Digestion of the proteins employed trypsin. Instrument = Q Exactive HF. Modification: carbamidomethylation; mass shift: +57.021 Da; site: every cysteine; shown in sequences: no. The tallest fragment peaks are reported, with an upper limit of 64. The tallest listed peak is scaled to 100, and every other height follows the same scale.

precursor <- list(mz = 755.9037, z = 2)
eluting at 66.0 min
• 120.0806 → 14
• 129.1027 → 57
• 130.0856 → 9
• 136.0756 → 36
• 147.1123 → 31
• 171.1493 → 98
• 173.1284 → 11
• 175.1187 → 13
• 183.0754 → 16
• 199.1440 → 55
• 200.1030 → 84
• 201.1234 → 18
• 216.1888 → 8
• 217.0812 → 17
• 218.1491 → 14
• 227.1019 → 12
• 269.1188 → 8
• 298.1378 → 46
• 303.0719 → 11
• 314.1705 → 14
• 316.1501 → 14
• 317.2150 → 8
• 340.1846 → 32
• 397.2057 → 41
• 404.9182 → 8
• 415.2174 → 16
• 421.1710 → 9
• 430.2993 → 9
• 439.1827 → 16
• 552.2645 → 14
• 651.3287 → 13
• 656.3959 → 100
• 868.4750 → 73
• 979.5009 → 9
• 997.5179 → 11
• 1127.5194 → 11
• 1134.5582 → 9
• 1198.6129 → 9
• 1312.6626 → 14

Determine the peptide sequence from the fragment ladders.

Neutral mass 1509.793 Da (precursor m/z 755.9037, 2+).

Reading the y ions from the C-terminus, with water plus a proton (19.018) as the start:
y1 147.1123: +128.0945 = K
y2 218.1491: +71.0368 = A
y3 317.2150: +99.0659 = V
y4 430.2993: +113.0843 = L/I
y6 656.3959: +226.0966 = maybe E + P; order not shown
y8 868.4750: +212.0791 = maybe D + P; order not shown
y9 997.5179: +129.0429 = E
y 1312.6626: +315.1447 = a stretch that the mass alone does not identify
From the final y ion to the full peptide (MH+): 198.14 = possibly V + V

b ladder from the N-terminus, baseline proton = 1.007:
b2 199.1440: +198.1367 = possibly V + V
b3 314.1705: +115.0265 = D
b4 415.2174: +101.0469 = T

Joining the ladders at b 415.2174 and y 997.5179: 99.07 = V

From these steps alone: {198.1367}DTVE{212.0791}{226.0966}LVAK. L stands for leucine or isoleucine, which have the same mass.

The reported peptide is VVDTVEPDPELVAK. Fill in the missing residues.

198.1367: VV, 198.137 by calculation
212.0791: PD, 212.080 by calculation
226.0966: PE, 226.095 by calculation
Its calculated mass is 1509.793 Da, and the precursor gives 1509.793.

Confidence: 99%
Interpreted peaks: 129.1027 [y1-H2O], 130.0856 [y1-NH3], 147.1123 [y1], 171.1493 [a2], 199.1440 [b2], 201.1234 [y2-NH3], 217.0812 [int DT], 218.1491 [y2], 227.1019 [int EP], 298.1378 [int VDT-H2O], 314.1705 [b3], 316.1501 [int VDT], 317.2150 [y3], 340.1846 [int PEL], 397.2057 [b4-H2O], 415.2174 [b4], 430.2993 [y4], 439.1827 [int EPDP], 552.2645 [int PDPEL], 651.3287 [int PDPELV], 656.3959 [y6], 868.4750 [y8], 979.5009 [y9-H2O], 997.5179 [y9], 1312.6626 [y12]